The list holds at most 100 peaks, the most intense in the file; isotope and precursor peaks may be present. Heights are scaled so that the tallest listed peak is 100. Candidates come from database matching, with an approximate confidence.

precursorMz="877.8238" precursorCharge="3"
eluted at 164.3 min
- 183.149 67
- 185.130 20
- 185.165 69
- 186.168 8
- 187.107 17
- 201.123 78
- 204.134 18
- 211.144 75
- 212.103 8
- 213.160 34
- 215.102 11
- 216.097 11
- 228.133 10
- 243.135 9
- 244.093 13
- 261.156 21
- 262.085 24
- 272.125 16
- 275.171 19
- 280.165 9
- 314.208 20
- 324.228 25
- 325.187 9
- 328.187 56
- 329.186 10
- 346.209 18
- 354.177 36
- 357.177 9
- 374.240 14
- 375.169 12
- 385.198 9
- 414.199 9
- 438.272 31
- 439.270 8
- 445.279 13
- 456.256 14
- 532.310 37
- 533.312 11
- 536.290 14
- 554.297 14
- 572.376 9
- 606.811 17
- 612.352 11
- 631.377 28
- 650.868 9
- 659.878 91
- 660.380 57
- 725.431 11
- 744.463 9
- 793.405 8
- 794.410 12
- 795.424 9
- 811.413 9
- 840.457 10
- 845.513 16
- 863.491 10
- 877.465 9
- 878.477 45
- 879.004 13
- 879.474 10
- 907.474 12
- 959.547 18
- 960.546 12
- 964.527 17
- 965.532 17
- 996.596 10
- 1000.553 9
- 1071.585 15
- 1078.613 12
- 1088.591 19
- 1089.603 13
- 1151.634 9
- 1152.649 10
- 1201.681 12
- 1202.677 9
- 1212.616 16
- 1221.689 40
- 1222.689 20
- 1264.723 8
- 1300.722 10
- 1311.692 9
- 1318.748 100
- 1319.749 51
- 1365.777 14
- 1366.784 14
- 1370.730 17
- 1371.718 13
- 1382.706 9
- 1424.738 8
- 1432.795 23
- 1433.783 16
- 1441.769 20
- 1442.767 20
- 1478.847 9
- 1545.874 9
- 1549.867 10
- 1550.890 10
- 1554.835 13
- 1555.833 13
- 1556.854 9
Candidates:
#1 IVDVGLNELEALTLDHDLVLLAAGK (99%)
Formula: C118H199N29O38 | Precursor mass error: -1.3 ppm | Share of listed intensity explained: 17% | Backbone bonds with an ion: 11 of 24 | Neutral mass: 2630.450 Da | Stretches of unproven order: I1-V2, V4-E8, L9-A11, D15-V19, G24-K25
Assigned peaks: 204.134 -> y2 | 275.171 -> y3 | 346.209 -> y4 | 572.376 -> y6 | 1151.634 -> y11 | 1264.723 -> y12 | 1365.777 -> y13 | 1478.847 -> y14 | 1152.649 -> y22 2+ | 213.160 -> b2 | 328.187 -> b3 | 840.457 -> b8 | 187.107 -> y2-NH3 | 329.186 -> y4-NH3 | 185.165 -> a2 | 186.168 -> a2 isotope | 1366.784 -> y13 isotope

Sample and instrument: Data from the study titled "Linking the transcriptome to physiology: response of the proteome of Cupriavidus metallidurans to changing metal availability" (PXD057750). Sample from Cupriavidus metallidurans CH34. Conditions of this sample: medium: Tris-buffered mineral salt medium with sodium gluconate. Cleaved with trypsin. Measured on Orbitrap Exploris 480 (HCD).